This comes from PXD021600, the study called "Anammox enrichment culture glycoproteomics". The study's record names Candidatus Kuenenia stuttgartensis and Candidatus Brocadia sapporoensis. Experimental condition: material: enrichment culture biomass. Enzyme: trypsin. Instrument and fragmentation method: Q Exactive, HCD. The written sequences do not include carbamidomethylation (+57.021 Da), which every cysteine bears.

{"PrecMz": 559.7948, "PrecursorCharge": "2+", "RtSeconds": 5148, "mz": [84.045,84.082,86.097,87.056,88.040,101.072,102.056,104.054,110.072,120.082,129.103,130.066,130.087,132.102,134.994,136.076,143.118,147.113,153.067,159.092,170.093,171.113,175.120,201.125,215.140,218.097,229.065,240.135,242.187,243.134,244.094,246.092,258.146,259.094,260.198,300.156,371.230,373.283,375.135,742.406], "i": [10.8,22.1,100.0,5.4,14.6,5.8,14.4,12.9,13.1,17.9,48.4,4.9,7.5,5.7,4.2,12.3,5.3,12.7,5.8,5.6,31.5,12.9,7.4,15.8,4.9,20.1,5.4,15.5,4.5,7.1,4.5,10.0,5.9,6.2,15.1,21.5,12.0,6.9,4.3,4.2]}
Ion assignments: imm E-H2O = 84.05, imm K-NH3 = 84.08, imm L/I = 86.10, a(1) = 87.06, imm E = 102.06, imm M = 104.05, y(1) = 132.10, a(2) = 218.10, b(2)-NH3 = 229.07, b(2) = 246.09, internal IEK = 371.23, y(3) = 373.28, b(3) = 375.14
ID: NMEEIEKLL
P(correct): 95%
PTMs: none; Matched intensity: 42%; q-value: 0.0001